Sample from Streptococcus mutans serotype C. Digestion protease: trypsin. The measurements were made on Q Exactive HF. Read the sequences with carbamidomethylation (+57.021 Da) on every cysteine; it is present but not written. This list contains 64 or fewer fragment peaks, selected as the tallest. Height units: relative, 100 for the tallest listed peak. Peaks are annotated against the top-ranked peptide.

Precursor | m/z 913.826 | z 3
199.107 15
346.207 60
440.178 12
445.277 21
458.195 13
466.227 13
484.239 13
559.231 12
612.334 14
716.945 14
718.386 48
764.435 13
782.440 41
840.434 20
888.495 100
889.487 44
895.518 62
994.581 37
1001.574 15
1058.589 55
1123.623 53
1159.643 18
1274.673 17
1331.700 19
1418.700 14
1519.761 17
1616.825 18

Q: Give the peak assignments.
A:
- 346.207: y4
- 445.277: y5 +V
- 718.386: y7 +SW
- 888.495: y9 +GL
- 1001.574: y10 +I
- 1058.589: y11 +G
- 1159.643: y12 +T
- 1274.673: y13 +N(deam)
- 1331.700: y14 +G
- 1418.700: y15 +S
- 1519.761: y16 +T
- 1616.825: y17 +P
- 782.440: b8
- 895.518: b9 +I
- 994.581: b10 +V
- 1123.623: b11 +E
- 764.435: b8-H2O
- 199.107: int. PT
- 484.239: int. PGDTI
- 559.231: int. PTSGN(deam)T

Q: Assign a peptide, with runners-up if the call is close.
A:
#1 GLIKPGDTIVEPTSGN(deam)TGIGLSWVGAAK, probability 0.95

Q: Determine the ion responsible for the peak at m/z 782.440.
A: The identity of the m/z 782.440 peak is b8: the first 8 residues (GLIKPGDT), charge 1+.

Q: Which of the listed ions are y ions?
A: y4, y5, y7, y9, y10, y11, y12, y13, y14, y15, y16 and y17.

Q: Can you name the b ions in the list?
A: b8, b9, b10 and b11.